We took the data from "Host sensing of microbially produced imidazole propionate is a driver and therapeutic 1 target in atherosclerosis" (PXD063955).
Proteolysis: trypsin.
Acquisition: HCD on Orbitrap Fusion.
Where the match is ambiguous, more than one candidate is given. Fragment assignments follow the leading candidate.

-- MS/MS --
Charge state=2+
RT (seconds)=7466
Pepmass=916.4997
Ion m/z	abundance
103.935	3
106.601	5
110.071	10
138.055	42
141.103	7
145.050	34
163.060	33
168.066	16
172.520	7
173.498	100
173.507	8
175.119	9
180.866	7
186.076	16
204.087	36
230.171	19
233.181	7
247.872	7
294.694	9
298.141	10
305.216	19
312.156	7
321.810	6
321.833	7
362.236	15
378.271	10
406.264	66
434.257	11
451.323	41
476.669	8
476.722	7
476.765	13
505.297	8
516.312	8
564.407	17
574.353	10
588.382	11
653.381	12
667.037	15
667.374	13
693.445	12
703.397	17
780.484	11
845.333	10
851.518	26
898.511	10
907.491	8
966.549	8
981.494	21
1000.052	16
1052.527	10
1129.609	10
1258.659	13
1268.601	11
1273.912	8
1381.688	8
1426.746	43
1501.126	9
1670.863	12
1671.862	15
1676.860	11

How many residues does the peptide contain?
11 amino acid residues.

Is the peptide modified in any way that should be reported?
Yes, list a TMTpro tag on the N-terminus, deamidation on Q4 and a TMTpro tag on K11.

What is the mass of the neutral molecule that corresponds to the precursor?
Subtract 1.00728 from the m/z and multiply the result by 2: 1830.985 Da.

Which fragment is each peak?
451.323 = y(1) +K(+304.21) | 564.407 = y(2) +L | 693.445 = y(3) +E | 780.484 = y(4) +S | 851.518 = y(5) +A | 966.549 = y(6) +D | 1129.609 = y(7) +Y | 1258.659 = y(8) +Q(+0.98) | 1426.746 = y(10) +PA | 406.264 = b(1) +(+304.21)-T | 574.353 = b(3) +PA | 703.397 = b(4) +Q(+0.98) | 981.494 = b(6) +YD | 1052.527 = b(7) +A | 1268.601 = b(9) +SE | 1381.688 = b(10) +L | 378.271 = a(1) | 907.491 = precursor-H2O^2+ | 298.141 = int. PAQ(+0.98) | 305.216 = intact tag

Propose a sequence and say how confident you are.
{"(+304.21)-TPAQ(+0.98)YDASELK(+304.21)": "99%"}

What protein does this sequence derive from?
Annexin A2 (Anxa2, P07356), residues 105 to 115.

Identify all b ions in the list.
b1, b3, b4, b6, b7, b9 and b10.

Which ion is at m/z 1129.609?
The annotation at m/z 1129.609 is y(7), which stands for the last 7 residues (YDASELK), charge 1+.